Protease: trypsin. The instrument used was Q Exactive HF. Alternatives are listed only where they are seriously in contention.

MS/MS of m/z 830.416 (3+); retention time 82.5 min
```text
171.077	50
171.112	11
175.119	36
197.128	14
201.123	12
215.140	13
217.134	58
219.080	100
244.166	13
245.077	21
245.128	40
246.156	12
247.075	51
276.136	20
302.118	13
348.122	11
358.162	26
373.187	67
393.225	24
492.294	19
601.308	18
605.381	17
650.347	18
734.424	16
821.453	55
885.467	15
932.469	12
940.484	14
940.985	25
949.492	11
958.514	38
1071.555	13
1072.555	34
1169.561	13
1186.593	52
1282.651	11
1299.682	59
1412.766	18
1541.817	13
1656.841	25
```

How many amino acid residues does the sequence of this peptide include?
21 residues long.

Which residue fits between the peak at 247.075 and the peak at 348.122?
The two peaks differ by 101.047; this matches threonine (T), residue mass 101.048.

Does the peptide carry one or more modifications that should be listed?
No, nothing to report.

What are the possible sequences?
DMTPFQIDEILNNHSEIVFAR
Reliability: 90%
Not ruled out: none close

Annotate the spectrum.
175.119 [y1], 217.134 [internal PF-28], 219.080 [a2], 245.077 [internal DE], 245.128 [internal PF], 246.156 [y2], 247.075 [b2], 276.136 [internal FQ], 348.122 [b3], 358.162 [internal IDE], 373.187 [internal PFQ], 393.225 [y3], 492.294 [y4], 605.381 [y5], 650.347 [y11^2+], 734.424 [y6], 821.453 [y7], 885.467 [y15^2+], 940.985 [y16-17^2+], 949.492 [y16^2+], 958.514 [y8], 1071.555 [y18^2+], 1072.555 [y9], 1169.561 [y10-17], 1186.593 [y10], 1282.651 [y11-17], 1299.682 [y11], 1412.766 [y12], 1541.817 [y13], 1656.841 [y14]

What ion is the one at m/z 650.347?
The signal at m/z 650.347 is annotated y11^2+: the last 11 residues (LNNHSEIVFAR), charge 2+.